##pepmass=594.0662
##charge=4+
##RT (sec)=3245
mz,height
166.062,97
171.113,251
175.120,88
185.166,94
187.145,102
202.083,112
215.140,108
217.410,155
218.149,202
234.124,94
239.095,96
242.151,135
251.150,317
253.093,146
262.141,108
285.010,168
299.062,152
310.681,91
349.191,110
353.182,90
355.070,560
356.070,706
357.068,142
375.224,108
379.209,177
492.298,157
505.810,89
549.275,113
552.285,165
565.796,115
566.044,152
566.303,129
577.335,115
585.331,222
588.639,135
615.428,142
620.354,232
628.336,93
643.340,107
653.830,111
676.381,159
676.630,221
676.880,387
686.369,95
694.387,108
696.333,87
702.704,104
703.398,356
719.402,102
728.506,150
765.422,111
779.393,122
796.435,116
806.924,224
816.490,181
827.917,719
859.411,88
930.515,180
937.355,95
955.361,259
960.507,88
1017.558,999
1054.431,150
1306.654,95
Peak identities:
mz,ion
218.149,y2
251.150,b2
310.681,b5++
349.191,y3
379.209,b3
492.298,b4
549.275,y5
552.285,y14+++
565.796,y19++++
566.044,y19++++ 13C
620.354,b5
696.333,y6
779.393,y13++
827.917,y14++
859.411,y7
Candidate sequences:
#1 LHQLQVPTKRPTDYFAEMAK (prob. 0.99)
PTMs: none
Theoretical neutral mass: 2372.2311 Da
Bond coverage: 12 of 19
From protein: Probable rRNA-processing protein EBP2 (Ebna1bp2, Q9D903)
Observed mass: 2372.236 Da

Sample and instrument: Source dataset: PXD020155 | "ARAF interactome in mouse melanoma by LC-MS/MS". The sample derives from Mus musculus. The study asks which proteins bind ARAF in NRAS-mutated mouse melanoma cells. Endogenous ARAF was immunoprecipitated from ARAF-only cells (BRAF and CRAF double knockout, 5 replicates) and from control cells with shRNA knockdown of ARAF (4 replicates). The immune complexes were compared by label-free quantitative LC-MS/MS. Conditions of this sample: strain: NRAS-mutated mouse melanoma cells; material: cultured melanoma cells; medium: HAM F-12 with 10% fetal bovine serum; extract: anti-ARAF immunoprecipitation, on-bead tryptic digest. Proteolysis was carried out with trypsin. Precursors were fragmented using HCD; instrument: Q Exactive HF-X.